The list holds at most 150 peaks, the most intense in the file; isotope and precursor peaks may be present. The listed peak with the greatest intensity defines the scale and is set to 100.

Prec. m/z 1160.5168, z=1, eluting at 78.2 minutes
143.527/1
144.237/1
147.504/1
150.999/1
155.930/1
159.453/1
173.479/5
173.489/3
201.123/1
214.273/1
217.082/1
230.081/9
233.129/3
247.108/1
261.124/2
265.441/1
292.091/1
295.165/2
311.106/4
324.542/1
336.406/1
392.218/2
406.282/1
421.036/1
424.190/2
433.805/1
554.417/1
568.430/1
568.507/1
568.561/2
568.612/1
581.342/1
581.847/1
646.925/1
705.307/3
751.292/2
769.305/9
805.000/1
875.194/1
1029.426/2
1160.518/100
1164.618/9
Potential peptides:
1. YM(ox)LSEEPYI [0.99]
Chemical formula: C53H77N9O18S; Precursor mass error: -1.0 ppm; Bond coverage: 5 of 8; From protein: DNA topoisomerase 2-binding protein 1 (TOPBP1, Q92547); Position in protein: 435-443; Species: Homo sapiens; Order not shown by the fragments: Y1-M2, S4-E6
What each peak is: b2-CH4SO at 247.108; y2 at 295.165; b2 at 311.106; y3 at 392.218; b3 at 424.190; b6-CH4SO at 705.307; b6-H2O at 751.292; b6 at 769.305; b8 at 1029.426; parent at 1160.518

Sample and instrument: The analysed material came from Homo sapiens. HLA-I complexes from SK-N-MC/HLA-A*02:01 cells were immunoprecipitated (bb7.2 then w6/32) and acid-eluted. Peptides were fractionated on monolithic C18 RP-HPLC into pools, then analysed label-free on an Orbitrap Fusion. No protease was added before measurement. Spectrometer: Orbitrap Fusion.